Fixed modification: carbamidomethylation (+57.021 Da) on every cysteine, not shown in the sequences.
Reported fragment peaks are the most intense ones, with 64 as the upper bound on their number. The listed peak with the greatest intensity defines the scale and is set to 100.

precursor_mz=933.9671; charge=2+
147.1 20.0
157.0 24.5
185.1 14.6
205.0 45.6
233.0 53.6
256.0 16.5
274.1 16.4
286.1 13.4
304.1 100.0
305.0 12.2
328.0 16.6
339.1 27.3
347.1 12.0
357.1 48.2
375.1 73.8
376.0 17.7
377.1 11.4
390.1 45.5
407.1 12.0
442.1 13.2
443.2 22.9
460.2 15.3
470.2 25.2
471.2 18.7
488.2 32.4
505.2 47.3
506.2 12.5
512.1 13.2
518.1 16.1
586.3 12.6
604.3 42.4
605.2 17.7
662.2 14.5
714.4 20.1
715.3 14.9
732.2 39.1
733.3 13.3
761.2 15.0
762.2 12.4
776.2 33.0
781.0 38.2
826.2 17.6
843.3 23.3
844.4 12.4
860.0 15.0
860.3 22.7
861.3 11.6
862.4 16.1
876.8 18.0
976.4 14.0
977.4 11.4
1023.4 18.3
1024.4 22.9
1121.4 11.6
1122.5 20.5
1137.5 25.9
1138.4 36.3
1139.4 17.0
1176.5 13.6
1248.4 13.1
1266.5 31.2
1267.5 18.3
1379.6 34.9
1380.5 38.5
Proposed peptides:
  TMAAILENYQQVDGSVK | 99%
PTMs: none
Precursor error: +0.2 ppm
Bond coverage: 13 of 16
Source protein: Serine--tRNA ligase (serS, Q10YR2)
Measured neutral mass: 1865.920 Da
Order not fixed by the main ion series: T1-M2, G14-V16
Peak identities: 147.1: y1, 205.0: a2, 233.0: b2, 286.1: b3-H2O, 304.1: b3, 347.1: a4, 357.1: b4-H2O, 375.1: b4, 376.0: b4 iso1, 390.1: y4, 460.2: a5, 470.2: b5-H2O, 488.2: b5, 505.2: y5, 506.2: y5 iso1, 512.1: y9++, 586.3: y6-H2O, 604.3: y6, 605.2: y6 iso1, 714.4: y7-H2O, 732.2: y7, 733.3: y7 iso1, 843.3: y8-NH3, 844.4: b8, 860.3: y8, 861.3: y8 iso1, 1023.4: y9, 1137.5: y10, 1266.5: y11, 1267.5: y11 iso1, 1379.6: y12

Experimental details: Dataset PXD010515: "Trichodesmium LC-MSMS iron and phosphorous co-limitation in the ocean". Biological source: Trichodesmium erythraeum IMS101. The sample: strain: IMS101. For digestion, trypsin was used. MS used: Orbitrap Fusion. Fragment tolerance: 0.5 m/z.